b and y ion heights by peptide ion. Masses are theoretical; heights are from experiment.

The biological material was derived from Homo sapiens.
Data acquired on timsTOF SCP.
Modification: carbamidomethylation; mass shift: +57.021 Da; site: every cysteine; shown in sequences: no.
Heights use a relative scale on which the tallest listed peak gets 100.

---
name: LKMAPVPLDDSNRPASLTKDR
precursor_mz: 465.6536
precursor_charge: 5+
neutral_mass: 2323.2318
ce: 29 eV
mz_values: [290.146, 373.227, 444.264, 519.289, 622.839, 632.373, 640.385, 719.405, 737.866, 790.442, 794.408, 850.522, 887.495]
intensity_values: [69.6, 20.9, 43.5, 20.0, 61.7, 33.9, 42.6, 18.3, 100.0, 40.0, 60.0, 42.6, 40.0]
assignment: ["y2", "b3", "b4", "y4", "y11²⁺", "y5", "b6", "y6", "y13²⁺", "y7", "y14²⁺", "b8", "y8"]

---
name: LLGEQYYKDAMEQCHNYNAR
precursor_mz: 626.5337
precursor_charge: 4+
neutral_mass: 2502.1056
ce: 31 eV
mz_values: [284.197, 360.199, 387.686, 467.701, 523.262, 531.730, 596.252, 637.305, 661.772, 697.290, 704.361, 721.337, 754.804, 774.364, 818.851, 867.425, 900.383, 934.395, 981.915, 1062.453]
intensity_values: [100.0, 50.9, 64.0, 43.8, 79.8, 54.4, 42.1, 56.2, 40.4, 72.8, 35.1, 41.2, 62.3, 22.8, 27.2, 17.5, 63.1, 36.0, 74.6, 20.2]
assignment: ["b3", "y3", "y6²⁺", "y7²⁺", "y4", "y8²⁺", "y9²⁺", "y5", "y10²⁺", "y11²⁺", "b6", "b12²⁺", "y12²⁺", "y6", "y13²⁺", "b7", "y14²⁺", "y7", "y15²⁺", "y8"]

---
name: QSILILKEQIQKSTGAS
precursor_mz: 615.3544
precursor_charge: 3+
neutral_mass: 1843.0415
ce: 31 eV
mz_values: [329.182, 550.283, 645.357, 678.342, 701.899, 758.441, 791.426, 919.484, 1176.622]
intensity_values: [45.2, 63.1, 50.0, 34.5, 31.0, 100.0, 63.1, 39.3, 10.7]
assignment: ["b3", "y6", "y12²⁺", "y7", "y13²⁺", "y14²⁺", "y8", "y9", "y11"]

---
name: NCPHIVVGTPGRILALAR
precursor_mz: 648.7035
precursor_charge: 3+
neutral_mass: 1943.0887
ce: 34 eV
mz_values: [275.081, 372.134, 430.277, 439.221, 483.814, 509.193, 534.338, 543.361, 562.849, 612.383, 622.277, 656.445, 661.917, 701.375, 718.459, 721.345, 757.917, 786.988, 793.435, 820.413, 835.515, 915.530]
intensity_values: [26.0, 32.5, 47.3, 16.6, 46.8, 32.0, 44.4, 26.6, 47.9, 55.0, 16.0, 37.3, 100.0, 20.7, 33.1, 28.4, 33.1, 46.8, 39.1, 29.6, 32.0, 17.2]
assignment: ["b2", "b3", "y4", "b8²⁺", "y9²⁺", "b4", "y10²⁺", "y5", "y11²⁺", "y12²⁺", "b5", "y6", "y13²⁺", "b13²⁺", "y14²⁺", "b6", "b14²⁺", "y15²⁺", "b15²⁺", "b7", "y16²⁺", "y17²⁺"]

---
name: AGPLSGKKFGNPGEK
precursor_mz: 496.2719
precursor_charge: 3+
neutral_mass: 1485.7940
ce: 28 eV
mz_values: [226.119, 276.155, 333.177, 430.230, 438.732, 483.256, 502.780, 531.291, 544.273, 574.807, 601.294, 606.330, 611.351, 631.349, 670.852, 679.875, 708.386, 748.362, 876.457, 1061.574]
intensity_values: [48.3, 47.6, 42.7, 100.0, 44.8, 41.4, 39.3, 56.5, 24.1, 78.6, 35.9, 44.8, 41.4, 92.4, 8.3, 57.2, 57.9, 26.9, 55.9, 23.4]
assignment: ["b3", "y2", "y3", "y4", "y8²⁺", "b6", "y9²⁺", "y10²⁺", "y5", "y11²⁺", "y6", "b13²⁺", "b7", "y12²⁺", "b14²⁺", "y13²⁺", "y14²⁺", "y7", "y8", "y10"]

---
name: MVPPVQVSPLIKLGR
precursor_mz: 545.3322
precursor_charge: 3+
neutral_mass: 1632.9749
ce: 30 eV
mz_values: [231.116, 232.140, 345.224, 398.774, 425.222, 473.319, 555.853, 586.404, 605.388, 652.349, 653.914, 699.488, 702.440, 796.540, 883.572, 982.641, 1110.699]
intensity_values: [44.9, 29.1, 100.0, 41.1, 16.5, 53.2, 50.6, 41.1, 39.9, 34.8, 45.6, 30.4, 41.8, 24.7, 27.9, 12.0, 5.7]
assignment: ["b2", "y2", "y3", "y7²⁺", "b4", "y4", "y10²⁺", "y5", "y11²⁺", "b6", "y12²⁺", "y6", "y13²⁺", "y7", "y8", "y9", "y10"]

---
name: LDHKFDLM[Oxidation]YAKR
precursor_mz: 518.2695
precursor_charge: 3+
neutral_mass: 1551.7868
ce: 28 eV
mz_values: [229.118, 303.214, 342.679, 366.177, 374.251, 378.687, 399.221, 435.229, 456.734, 494.272, 508.747, 530.268, 537.314, 594.316, 625.797, 641.341, 662.845, 684.350, 689.845, 720.359, 756.367, 797.434, 869.452, 912.461, 1016.487]
intensity_values: [46.4, 61.4, 41.6, 39.2, 77.1, 29.5, 36.7, 34.9, 44.0, 15.7, 27.1, 30.7, 100.0, 33.7, 44.6, 38.5, 51.2, 6.0, 19.3, 50.6, 51.2, 34.3, 18.1, 12.6, 12.0]
assignment: ["b2", "y2", "y5²⁺", "b3", "y3", "b6²⁺", "y6²⁺", "b7²⁺", "y7²⁺", "b4", "b8²⁺", "y8²⁺", "y4", "y9²⁺", "b10²⁺", "b5", "y10²⁺", "y5", "b11²⁺", "y11²⁺", "b6", "y6", "b7", "y7", "b8"]

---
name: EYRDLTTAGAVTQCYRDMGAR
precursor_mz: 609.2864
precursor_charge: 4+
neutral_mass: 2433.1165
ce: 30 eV
mz_values: [353.177, 434.218, 434.708, 440.214, 475.733, 504.243, 514.724, 549.245, 564.241, 578.753, 629.277, 677.325, 678.811, 703.849, 714.330, 742.840, 778.359, 778.373, 828.883, 879.406, 879.421, 950.458, 1007.479, 1028.440, 1078.516]
intensity_values: [46.4, 58.8, 48.4, 58.8, 51.0, 24.8, 36.6, 9.8, 47.1, 58.2, 65.4, 32.0, 39.9, 32.7, 31.4, 100.0, 81.7, 45.1, 11.1, 44.4, 22.2, 20.9, 21.6, 16.3, 29.4]
assignment: ["y6²⁺", "y4", "y7²⁺", "b7²⁺", "b8²⁺", "b9²⁺", "y8²⁺", "y5", "b4", "y9²⁺", "y10²⁺", "b5", "y11²⁺", "b13²⁺", "y12²⁺", "y13²⁺", "y14²⁺", "b6", "y15²⁺", "y16²⁺", "b7", "b8", "b9", "y8", "b10"]

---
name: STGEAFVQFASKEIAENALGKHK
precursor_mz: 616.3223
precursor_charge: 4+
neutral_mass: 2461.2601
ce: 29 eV
mz_values: [284.172, 375.151, 384.230, 412.267, 446.188, 469.288, 582.372, 593.257, 605.333, 653.409, 692.325, 712.896, 748.415, 767.452, 821.949, 896.495, 967.532, 1080.616, 1253.616]
intensity_values: [41.4, 58.6, 100.0, 26.0, 68.3, 89.4, 51.9, 50.0, 9.6, 80.8, 38.5, 73.1, 94.2, 39.4, 52.9, 55.8, 39.4, 32.7, 8.7]
assignment: ["y2", "b4", "y7²⁺", "y3", "b5", "y4", "y5", "b6", "y11²⁺", "y6", "b7", "y13²⁺", "y14²⁺", "y7", "y15²⁺", "y8", "y9", "y10", "b12"]

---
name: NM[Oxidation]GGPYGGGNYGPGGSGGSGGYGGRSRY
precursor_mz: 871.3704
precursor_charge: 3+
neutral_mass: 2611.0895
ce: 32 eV
mz_values: [262.086, 319.107, 376.129, 458.225, 636.245, 687.811, 750.288, 764.848, 846.380, 1147.502]
intensity_values: [47.2, 36.3, 75.8, 91.2, 82.4, 65.9, 54.9, 100.0, 48.3, 71.4]
assignment: ["b2", "b3", "b4", "y8²⁺", "b6", "y15²⁺", "b8", "y17²⁺", "y18²⁺", "y25²⁺"]

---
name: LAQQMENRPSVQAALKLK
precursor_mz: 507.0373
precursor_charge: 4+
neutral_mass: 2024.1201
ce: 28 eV
mz_values: [260.197, 286.710, 313.187, 322.229, 386.258, 388.292, 435.792, 441.246, 486.240, 501.376, 527.835, 534.766, 572.286, 572.413, 578.282, 605.885, 643.450, 662.907, 691.846, 701.329, 727.364, 727.428, 771.509, 792.948, 815.372, 856.977, 870.577, 883.473, 971.473]
intensity_values: [38.6, 46.0, 50.0, 29.7, 73.8, 81.7, 35.6, 43.1, 50.0, 57.9, 26.7, 26.2, 53.0, 92.1, 34.6, 25.2, 96.5, 31.2, 44.1, 50.5, 50.0, 100.0, 22.3, 33.7, 13.4, 23.8, 20.3, 4.9, 24.8]
assignment: ["y2", "y5²⁺", "b3", "y6²⁺", "y7²⁺", "y3", "y8²⁺", "b4", "b8²⁺", "y4", "y10²⁺", "b9²⁺", "b5", "y5", "b10²⁺", "y11²⁺", "y6", "y12²⁺", "b12²⁺", "b6", "b13²⁺", "y13²⁺", "y7", "y14²⁺", "b7", "y15²⁺", "y8", "b16²⁺", "b8"]